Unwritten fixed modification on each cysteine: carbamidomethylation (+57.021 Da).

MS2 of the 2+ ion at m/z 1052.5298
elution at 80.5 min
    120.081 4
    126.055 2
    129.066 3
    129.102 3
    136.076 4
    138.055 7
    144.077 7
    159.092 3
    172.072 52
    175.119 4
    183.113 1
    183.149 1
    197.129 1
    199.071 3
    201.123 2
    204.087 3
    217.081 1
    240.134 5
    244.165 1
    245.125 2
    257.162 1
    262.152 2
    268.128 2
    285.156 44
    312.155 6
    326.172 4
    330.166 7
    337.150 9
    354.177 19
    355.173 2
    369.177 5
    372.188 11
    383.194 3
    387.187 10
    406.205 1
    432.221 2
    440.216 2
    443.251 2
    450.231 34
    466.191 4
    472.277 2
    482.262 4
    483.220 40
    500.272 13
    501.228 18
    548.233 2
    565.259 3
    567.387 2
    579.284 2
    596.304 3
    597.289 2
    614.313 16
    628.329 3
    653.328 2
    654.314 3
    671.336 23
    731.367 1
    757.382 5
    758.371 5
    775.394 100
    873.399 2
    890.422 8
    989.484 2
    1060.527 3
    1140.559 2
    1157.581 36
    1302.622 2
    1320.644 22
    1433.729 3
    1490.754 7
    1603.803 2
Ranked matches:
1. [Carbamyl]-QISELGIYPAVDPLDSTSR [90%]
PTMs: carbamylation on the N-terminus; Monoisotopic mass: 2103.0484 Da; Precursor mass error: -1.6 ppm; Backbone bonds with an ion: 16 of 18; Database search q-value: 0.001; Measured neutral mass: 2103.045 Da
Annotation: 175.119 is y1, 262.152 is y2, 450.231 is y4, 565.259 is y5, 775.394 is y7, 890.422 is y8, 989.484 is y9, 1060.527 is y10, 1157.581 is y11, 1320.644 is y12, 1433.729 is y13, 1490.754 is y14, 172.072 is b1, 285.156 is b2, 372.188 is b3, 501.228 is b4, 614.313 is b5, 671.336 is b6, 245.125 is y2-NH3, 432.221 is y4-H2O, 548.233 is y5-NH3, 757.382 is y7-H2O, 758.371 is y7-NH3, 873.399 is y8-NH3, 1140.559 is y11-NH3, 1302.622 is y12-H2O, 268.128 is b2-NH3, 354.177 is b3-H2O, 483.220 is b4-H2O, 596.304 is b5-H2O, 597.289 is b5-NH3, 653.328 is b6-H2O, 654.314 is b6-NH3, 144.077 is a1, 257.162 is a2, 183.113 is int(IS-H2O), 199.071 is int(SE-H2O), 201.123 is int(IS), 217.081 is int(SE), 312.155 is int(VDP), 326.172 is int(DPL), 330.166 is int(ISE), 383.194 is int(PAVD), 387.187 is int(SELG), 443.251 is int(ISEL), 136.076 is imm(Y)

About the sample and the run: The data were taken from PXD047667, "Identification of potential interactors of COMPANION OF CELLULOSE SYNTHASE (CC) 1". The biological source of the sample is Arabidopsis thaliana. The sample: material: seedlings; time: 10 days growth; medium: liquid half-strength Murashige and Skoog with 1% sucrose; extract: microsomal fraction, anti-GFP immunoprecipitation. Digest: trypsin. Which instrument and fragmentation? Q Exactive HF and HCD.